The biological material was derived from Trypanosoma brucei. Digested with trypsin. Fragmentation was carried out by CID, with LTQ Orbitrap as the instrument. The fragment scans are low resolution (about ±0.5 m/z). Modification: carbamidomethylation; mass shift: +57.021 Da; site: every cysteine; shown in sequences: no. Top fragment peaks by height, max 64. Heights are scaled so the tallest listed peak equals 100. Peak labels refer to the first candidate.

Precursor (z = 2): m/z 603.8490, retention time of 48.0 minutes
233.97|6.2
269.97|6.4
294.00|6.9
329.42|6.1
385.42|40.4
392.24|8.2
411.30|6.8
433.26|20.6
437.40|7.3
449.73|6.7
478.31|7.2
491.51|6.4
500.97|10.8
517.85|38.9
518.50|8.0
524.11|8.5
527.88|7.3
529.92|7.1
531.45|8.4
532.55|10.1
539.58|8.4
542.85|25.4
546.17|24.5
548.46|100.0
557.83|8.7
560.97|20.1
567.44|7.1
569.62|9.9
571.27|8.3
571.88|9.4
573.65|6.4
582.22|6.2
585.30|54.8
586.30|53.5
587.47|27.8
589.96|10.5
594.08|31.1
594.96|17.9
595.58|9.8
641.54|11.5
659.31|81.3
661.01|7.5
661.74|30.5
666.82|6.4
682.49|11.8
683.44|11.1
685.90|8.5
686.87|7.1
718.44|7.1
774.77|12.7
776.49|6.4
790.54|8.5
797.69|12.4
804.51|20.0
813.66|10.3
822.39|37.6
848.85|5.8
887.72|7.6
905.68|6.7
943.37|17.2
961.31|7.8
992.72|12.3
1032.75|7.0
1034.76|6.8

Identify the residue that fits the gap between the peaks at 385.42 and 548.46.
The separation is 163.04, consistent with tyrosine (Y) at residue mass 163.06.

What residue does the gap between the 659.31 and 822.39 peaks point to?
A difference of 163.08 is observed; it matches tyrosine (Y), residue mass 163.06.

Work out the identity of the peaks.
548.46,y4
659.31,b6
385.42,y3
517.85,y8^2+
822.39,b7
661.74,y5
433.26,b4
804.51,b7-H2O
774.77,y6
641.54,b6-H2O
531.45,y4-NH3
887.72,y7
1032.75,b9
1034.76,y8

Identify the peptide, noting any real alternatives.
TAM(ox)IILYPLR
Assignment confidence: very strong, 99%
Also possible: -

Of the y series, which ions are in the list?
y3, y4, y5, y6, y7 and y8.

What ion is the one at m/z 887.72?
The annotation at m/z 887.72 is y7, which stands for the last 7 residues (IILYPLR), charge 1+.

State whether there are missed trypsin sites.
No site was missed.